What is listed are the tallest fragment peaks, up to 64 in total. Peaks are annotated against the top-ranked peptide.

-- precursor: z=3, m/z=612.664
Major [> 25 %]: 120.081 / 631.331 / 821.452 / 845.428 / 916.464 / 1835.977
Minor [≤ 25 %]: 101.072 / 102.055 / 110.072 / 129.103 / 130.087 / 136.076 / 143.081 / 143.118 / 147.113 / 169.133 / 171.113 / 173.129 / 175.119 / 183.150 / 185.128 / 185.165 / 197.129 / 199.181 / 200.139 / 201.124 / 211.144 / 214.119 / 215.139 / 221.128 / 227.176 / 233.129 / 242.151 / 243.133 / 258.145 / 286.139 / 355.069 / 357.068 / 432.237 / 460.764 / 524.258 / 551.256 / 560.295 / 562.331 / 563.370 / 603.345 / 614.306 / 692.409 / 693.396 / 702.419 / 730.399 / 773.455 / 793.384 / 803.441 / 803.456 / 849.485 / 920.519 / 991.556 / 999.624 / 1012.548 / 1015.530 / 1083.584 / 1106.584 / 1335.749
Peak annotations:
101.072,Q immonium
102.055,E immonium
120.081,F immonium
129.103,y1-H2O+
130.087,y1-NH3+
143.118,int AV-CO
147.113,y1+
171.113,int AV
200.139,y3-NH3++
286.139,int AVD
432.237,b3+
460.764,y7++
560.295,b4+
563.370,y4+
614.306,b5-NH3+
631.331,b5+
692.409,y5+
730.399,b6+
803.441,y6-H2O+
821.452,y6+
845.428,b7+
916.464,b8+
920.519,y7+
991.556,y8+
1015.530,b9+
1106.584,y9+
1835.977,p+
Rank 1: RFQQAVDAVEEFLRK
Posterior probability: 99%
Formula: C82H130N24O24
Matched intensity: 66%
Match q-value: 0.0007
Observed mass: 1834.970 Da

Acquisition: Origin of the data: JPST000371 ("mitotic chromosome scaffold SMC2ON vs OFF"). Sample organism: Gallus gallus. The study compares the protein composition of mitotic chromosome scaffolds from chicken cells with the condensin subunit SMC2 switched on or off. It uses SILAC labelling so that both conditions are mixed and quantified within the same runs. The proteins had been digested by trypsin. Run on LTQ Orbitrap Velos.